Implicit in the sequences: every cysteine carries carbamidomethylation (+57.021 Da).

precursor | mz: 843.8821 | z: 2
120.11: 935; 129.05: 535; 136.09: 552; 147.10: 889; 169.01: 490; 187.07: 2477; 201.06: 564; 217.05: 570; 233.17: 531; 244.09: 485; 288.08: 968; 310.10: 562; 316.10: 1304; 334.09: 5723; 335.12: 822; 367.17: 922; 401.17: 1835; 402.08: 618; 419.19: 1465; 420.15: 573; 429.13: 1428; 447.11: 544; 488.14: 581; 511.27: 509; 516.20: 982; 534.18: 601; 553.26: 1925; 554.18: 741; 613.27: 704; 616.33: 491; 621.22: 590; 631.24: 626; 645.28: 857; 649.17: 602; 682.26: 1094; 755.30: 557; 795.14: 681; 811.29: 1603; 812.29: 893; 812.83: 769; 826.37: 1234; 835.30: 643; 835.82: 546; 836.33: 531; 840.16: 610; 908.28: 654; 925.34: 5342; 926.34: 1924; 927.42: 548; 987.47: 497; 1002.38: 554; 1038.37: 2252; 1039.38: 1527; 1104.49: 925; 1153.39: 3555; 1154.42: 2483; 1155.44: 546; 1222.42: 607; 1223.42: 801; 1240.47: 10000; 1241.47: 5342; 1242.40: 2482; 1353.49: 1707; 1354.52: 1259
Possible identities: {"EGFISDINEEGEGYK": "confident, 99%"}
Modifications: none
Share of listed intensity explained: 76%
Bonds covered: 12 of 14
Residues the ladder does not order: E1-G2, G11-E12
Ions assigned: 120.11 [imm F]; 129.05 [y(1)-H2O]; 136.09 [imm Y]; 147.10 [y(1)]; 169.01 [b(2)-H2O]; 187.07 [b(2)]; 310.10 [y(2)]; 316.10 [b(3)-H2O]; 334.09 [b(3)]; 367.17 [y(3)]; 419.19 [a(4)]; 429.13 [b(4)-H2O]; 447.11 [b(4)]; 516.20 [b(5)-H2O]; 534.18 [b(5)]; 553.26 [y(5)]; 554.18 [y(5) iso1]; 621.22 [a(6)]; 631.24 [b(6)-H2O]; 649.17 [b(6)]; 682.26 [y(6)]; 811.29 [y(7)]; 812.29 [y(7) iso1]; 908.28 [y(8)-NH3]; 925.34 [y(8)]; 926.34 [y(8) iso1]; 987.47 [b(9)-H2O]; 1038.37 [y(9)]; 1039.38 [y(9) iso1]; 1153.39 [y(10)]; 1154.42 [y(10) iso1]; 1222.42 [y(11)-H2O]; 1223.42 [y(11)-NH3]; 1240.47 [y(11)]; 1241.47 [y(11) iso1]; 1353.49 [y(12)]; 1354.52 [y(12) iso1]

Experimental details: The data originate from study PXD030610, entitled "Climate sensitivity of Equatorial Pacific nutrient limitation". Sample conditions: organism: marine plankton community; material: filtered near-surface seawater particles. Proteolysis: trypsin. The mass spectrometer was Orbitrap Fusion. Fragment tolerance: 0.5 m/z.